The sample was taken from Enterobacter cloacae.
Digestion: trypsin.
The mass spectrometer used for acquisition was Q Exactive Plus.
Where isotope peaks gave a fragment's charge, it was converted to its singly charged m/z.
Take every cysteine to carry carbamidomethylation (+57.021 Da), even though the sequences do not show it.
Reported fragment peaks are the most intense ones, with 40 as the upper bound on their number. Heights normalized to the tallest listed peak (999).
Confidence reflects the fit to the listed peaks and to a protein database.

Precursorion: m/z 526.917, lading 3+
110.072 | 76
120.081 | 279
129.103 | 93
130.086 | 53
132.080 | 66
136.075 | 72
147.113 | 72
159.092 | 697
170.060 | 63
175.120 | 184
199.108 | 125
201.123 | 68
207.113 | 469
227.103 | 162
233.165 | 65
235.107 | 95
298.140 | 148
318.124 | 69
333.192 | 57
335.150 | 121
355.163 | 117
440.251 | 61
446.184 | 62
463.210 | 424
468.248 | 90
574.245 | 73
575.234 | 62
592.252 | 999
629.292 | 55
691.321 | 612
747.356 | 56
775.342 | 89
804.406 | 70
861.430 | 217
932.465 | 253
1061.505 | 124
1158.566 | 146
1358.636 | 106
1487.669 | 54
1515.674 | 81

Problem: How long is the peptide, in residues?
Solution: The peptide is 13 residues long.

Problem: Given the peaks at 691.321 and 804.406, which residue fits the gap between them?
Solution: The difference is 113.085, which corresponds to leucine or isoleucine (L/I), residue mass 113.084.

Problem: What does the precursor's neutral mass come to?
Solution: A neutral mass of 1577.729 Da follows from (m/z − 1.00728) × 3.

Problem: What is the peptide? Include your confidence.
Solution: SFWPEAGLVEQCR
Probability: 99%

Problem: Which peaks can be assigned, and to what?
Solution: [(120.08, "imm F"), (159.09, "imm W"), (175.12, "y1"), (199.11, "PE-28 internal"), (207.11, "a2"), (227.10, "PE internal"), (235.11, "b2"), (298.14, "PEA internal"), (318.12, "y2-17"), (335.15, "y2"), (355.16, "PEAG internal"), (446.18, "y3-17"), (463.21, "y3"), (468.25, "PEAGL internal"), (574.25, "y4-18"), (592.25, "y4"), (691.32, "y5"), (775.34, "b7"), (804.41, "y6"), (861.43, "y7"), (932.47, "y8"), (1061.51, "y9"), (1158.57, "y10")]

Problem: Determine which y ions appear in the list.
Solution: y1, y2, y3, y4, y5, y6, y7, y8, y9 and y10.